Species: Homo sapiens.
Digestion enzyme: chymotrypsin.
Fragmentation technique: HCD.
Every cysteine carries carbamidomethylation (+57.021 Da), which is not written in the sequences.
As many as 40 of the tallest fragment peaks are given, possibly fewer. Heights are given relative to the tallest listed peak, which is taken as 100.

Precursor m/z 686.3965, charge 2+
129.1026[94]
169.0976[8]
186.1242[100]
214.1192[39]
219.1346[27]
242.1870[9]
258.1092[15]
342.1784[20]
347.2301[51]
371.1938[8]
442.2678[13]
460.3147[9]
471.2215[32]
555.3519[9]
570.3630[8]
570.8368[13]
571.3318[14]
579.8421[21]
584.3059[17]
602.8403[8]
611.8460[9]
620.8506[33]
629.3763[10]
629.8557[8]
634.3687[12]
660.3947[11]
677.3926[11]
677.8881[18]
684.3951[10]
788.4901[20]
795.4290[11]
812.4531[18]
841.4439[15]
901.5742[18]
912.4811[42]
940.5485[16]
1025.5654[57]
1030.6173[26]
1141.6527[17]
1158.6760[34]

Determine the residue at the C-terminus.
It is leucine or isoleucine (L/I).

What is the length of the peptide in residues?
It has 12 residues.

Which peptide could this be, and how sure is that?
{"NVQELKEAIKSL": "confident"}

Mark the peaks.
* 186.1242 = a2
* 214.1192 = b2
* 219.1346 = y2
* 242.1870 = int. LK
* 258.1092 = int. QE
* 342.1784 = b3
* 347.2301 = y3
* 371.1938 = int. QEL
* 442.2678 = int. LKEA
* 460.3147 = y4
* 471.2215 = b4
* 570.8368 = y10-18^2
* 571.3318 = y10-17^2
* 579.8421 = y10^2
* 584.3059 = b5
* 611.8460 = b11-18^2
* 620.8506 = b11^2
* 629.3763 = y11^2
* 660.3947 = y6
* 677.3926 = parent-18^2
* 677.8881 = parent-17^2
* 788.4901 = y7
* 841.4439 = b7
* 901.5742 = y8
* 912.4811 = b8
* 1025.5654 = b9
* 1030.6173 = y9
* 1141.6527 = y10-17
* 1158.6760 = y10

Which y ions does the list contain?
y2, y3, y4, y6, y7, y8, y9, y10 and y11.

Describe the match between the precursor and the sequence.
Calculation gives m/z 686.3957, hence an error of +1.1 ppm.

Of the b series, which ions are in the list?
b2, b3, b4, b5, b7, b8, b9 and b11.